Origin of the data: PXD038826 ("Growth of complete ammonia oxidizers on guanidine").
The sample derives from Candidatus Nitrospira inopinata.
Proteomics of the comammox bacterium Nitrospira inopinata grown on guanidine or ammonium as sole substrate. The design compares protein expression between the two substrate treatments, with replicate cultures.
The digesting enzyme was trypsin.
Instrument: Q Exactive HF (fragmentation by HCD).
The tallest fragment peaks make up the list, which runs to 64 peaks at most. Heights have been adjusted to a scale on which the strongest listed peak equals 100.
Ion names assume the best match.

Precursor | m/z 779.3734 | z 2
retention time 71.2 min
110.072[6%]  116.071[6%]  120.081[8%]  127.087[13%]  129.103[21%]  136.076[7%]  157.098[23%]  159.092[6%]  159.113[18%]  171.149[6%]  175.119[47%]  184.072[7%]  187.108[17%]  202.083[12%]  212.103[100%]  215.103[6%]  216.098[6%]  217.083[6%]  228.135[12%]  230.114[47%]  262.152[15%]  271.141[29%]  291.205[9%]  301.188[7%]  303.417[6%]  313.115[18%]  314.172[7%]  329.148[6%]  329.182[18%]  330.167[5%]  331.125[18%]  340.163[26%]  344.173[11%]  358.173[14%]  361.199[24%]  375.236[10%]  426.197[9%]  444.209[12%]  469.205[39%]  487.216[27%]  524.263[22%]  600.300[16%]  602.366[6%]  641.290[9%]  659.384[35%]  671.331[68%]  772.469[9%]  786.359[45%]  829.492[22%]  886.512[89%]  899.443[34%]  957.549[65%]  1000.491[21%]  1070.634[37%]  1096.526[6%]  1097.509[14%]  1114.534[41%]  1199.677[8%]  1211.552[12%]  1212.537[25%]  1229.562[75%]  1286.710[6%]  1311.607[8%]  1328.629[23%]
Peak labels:
212.103 b2-H2O
1229.562 y9
671.331 y4
230.114 b2
175.119 y1
786.359 y5
1114.534 y8
899.443 y6
1212.537 y9-NH3
361.199 y2
1328.629 y10
524.263 y3
1000.491 y7
331.125 int(DNT)
329.182 b3
313.115 int(DNT-H2O)
187.108 int(VD-CO)
1097.509 y8-NH3
1211.552 y9-H2O
444.209 b4
344.173 y2-NH3
426.197 b4-H2O
641.290 b6-H2O
1311.607 y10-NH3
120.081 imm. F
314.172 int(VVD)
136.076 imm. Y
301.188 a3
329.148 int(VDN)
215.103 int(VD)
1096.526 y8-H2O
159.092 imm. W
216.098 int(NT)
330.167 int(TLD)
Peptide call: (carb)-SVVDNTLDFYWR, 0.85
Mods: carbamylation on the N-terminus
Elemental formula: C71H100N18O22
Precursor error: +4.0 ppm
Intensity explained: 57%
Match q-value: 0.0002
Order not shown by the fragments: S1-V2